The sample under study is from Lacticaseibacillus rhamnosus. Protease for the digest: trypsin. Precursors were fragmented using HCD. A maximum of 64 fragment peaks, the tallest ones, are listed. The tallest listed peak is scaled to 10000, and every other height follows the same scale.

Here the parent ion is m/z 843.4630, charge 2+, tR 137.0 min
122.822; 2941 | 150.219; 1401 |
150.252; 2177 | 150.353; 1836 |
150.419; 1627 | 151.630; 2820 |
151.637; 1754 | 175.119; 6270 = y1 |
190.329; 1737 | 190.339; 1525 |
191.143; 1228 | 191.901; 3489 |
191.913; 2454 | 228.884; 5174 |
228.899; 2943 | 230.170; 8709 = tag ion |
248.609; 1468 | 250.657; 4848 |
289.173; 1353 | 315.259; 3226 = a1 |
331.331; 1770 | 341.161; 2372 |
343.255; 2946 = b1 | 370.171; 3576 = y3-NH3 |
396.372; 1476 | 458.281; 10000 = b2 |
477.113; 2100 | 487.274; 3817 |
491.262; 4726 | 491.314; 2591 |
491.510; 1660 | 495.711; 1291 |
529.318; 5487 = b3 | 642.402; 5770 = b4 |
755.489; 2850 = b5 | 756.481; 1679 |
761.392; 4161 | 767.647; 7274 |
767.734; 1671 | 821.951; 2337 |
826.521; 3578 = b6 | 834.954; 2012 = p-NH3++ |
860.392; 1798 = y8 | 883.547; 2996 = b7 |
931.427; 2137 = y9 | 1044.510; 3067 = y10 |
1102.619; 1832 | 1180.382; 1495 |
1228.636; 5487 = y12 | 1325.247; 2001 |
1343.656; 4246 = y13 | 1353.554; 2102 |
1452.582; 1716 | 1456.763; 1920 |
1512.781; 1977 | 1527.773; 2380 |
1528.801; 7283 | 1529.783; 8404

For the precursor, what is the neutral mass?
1684.911 Da, from (m/z − 1.00728) × 2.

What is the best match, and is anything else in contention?
[TMT6plex]-IDAIIAGMSPTPDR, secure

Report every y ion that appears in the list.
y1, y8, y9, y10, y12 and y13.

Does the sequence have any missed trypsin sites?
The peptide contains none.

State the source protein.
ABC transporter permease subunit (BWR10_13965, A0A1Y0DXC2), residues 110 to 123 (other genes whose proteins hold it: 2).

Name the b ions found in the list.
b1, b2, b3, b4, b5, b6 and b7.